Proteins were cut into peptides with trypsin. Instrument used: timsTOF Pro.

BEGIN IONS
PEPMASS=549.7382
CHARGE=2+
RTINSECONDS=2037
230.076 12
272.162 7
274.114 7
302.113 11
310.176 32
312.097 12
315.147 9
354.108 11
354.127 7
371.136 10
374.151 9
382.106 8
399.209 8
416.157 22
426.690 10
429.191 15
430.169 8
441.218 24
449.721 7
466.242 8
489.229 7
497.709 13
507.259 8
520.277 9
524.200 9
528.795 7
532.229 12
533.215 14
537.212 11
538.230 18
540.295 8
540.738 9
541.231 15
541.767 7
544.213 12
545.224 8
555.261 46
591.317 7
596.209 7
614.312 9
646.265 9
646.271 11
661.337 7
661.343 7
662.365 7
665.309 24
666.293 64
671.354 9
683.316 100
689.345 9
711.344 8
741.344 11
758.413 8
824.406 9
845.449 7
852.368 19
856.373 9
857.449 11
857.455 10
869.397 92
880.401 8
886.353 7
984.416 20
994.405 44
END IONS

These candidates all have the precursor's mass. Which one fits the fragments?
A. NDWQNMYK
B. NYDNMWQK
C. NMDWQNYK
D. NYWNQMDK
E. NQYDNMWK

Option A. For the b and y ions, the match counts are 9 for A, 1 for B, 2 for C, 1 for D and 2 for E.

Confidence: 99%
Peaks accounted for: 310.176: y2 | 441.218: y3 | 555.261: y4 | 683.316: y5 | 869.397: y6 | 984.416: y7 | 230.076: b2 | 416.157: b3 | 544.213: b4 | 538.230: y4-NH3 | 666.293: y5-NH3 | 852.368: y6-NH3 | 426.690: y6-NH3 2+ | 540.738: parent-H2O 2+ | 541.231: parent-NH3 2+ | 302.113: DW internal | 315.147: WQ internal | 374.151: QNM internal | 429.191: WQN internal | 430.169: DWQ internal | 537.212: QNMY internal